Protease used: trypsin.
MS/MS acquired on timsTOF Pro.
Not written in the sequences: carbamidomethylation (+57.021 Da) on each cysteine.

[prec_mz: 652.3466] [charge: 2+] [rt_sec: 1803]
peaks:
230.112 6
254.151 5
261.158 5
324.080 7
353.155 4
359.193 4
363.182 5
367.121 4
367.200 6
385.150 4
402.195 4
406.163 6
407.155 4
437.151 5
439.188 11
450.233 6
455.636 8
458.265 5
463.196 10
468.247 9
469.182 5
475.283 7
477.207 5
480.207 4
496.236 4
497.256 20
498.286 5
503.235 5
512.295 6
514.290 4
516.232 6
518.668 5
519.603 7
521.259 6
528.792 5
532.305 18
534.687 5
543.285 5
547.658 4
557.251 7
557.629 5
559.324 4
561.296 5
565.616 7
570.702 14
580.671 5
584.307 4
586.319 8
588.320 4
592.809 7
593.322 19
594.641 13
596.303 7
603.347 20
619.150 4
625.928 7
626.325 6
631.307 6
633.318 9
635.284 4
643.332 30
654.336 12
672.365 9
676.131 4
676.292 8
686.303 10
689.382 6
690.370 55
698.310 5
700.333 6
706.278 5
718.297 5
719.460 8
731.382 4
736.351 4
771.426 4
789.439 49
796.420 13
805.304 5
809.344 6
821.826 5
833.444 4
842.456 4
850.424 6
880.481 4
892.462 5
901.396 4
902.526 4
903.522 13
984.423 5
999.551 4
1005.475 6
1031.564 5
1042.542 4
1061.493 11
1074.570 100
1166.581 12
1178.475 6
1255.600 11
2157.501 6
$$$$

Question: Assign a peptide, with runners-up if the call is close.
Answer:
1) TQGDLVSAGTINK, 99%

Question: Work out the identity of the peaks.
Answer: [(230.112, "b2"), (261.158, "y2"), (475.283, "y4"), (514.290, "y5-H2O"), (532.305, "y5"), (586.319, "y6-NH3"), (592.809, "y12-H2O^2"), (596.303, "b6-H2O"), (603.347, "y6"), (643.332, "precursor-H2O^2"), (672.365, "y7-H2O"), (690.370, "y7"), (771.426, "y8-H2O"), (789.439, "y8"), (902.526, "y9"), (999.551, "y10-H2O"), (1074.570, "y11")]

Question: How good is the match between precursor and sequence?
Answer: The theoretical value, m/z 652.3462, yields a relative error of +0.5 ppm.

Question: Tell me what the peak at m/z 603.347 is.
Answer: You are looking at y6 at m/z 603.347, which corresponds to the last 6 residues (AGTINK), charge 1+.

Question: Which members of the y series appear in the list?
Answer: y2, y4, y5, y6, y7, y8, y9 and y11.

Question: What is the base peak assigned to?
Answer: Ion: y11. m/z: 1074.570. Corresponds to the last 11 residues (GDLVSAGTINK), charge 1+.